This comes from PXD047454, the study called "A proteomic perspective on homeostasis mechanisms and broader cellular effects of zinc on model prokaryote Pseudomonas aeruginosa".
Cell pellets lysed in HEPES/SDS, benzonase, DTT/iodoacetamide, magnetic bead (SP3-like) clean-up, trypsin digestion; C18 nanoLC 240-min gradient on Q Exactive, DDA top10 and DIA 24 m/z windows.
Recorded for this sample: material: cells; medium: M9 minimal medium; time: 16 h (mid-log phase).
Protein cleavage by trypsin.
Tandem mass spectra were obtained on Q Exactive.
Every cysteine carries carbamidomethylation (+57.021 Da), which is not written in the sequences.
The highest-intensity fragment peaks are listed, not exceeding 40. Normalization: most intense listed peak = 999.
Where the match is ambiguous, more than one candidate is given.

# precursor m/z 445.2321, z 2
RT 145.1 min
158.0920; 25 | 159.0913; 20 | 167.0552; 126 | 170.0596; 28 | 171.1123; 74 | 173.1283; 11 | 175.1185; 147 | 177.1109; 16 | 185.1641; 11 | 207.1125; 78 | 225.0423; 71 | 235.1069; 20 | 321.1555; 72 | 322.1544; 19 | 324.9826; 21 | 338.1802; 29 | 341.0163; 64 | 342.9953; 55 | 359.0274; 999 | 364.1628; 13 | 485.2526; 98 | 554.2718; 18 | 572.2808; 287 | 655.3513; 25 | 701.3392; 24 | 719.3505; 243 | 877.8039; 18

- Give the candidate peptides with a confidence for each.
    GLFSFYR (99%)

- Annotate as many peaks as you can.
  158.0920 → y1-NH3
171.1123 → b2
175.1185 → y1
321.1555 → y2-NH3
338.1802 → y2
485.2526 → y3
554.2718 → y4-H2O
572.2808 → y4
701.3392 → y5-H2O
719.3505 → y5

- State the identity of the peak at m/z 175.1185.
  Ion y1 is the peak at m/z 175.1185: the last residue (R), charge 1+.

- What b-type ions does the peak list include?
  b2.

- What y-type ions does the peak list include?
  y1, y2, y3, y4 and y5.

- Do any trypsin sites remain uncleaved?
  Missed sites: 0.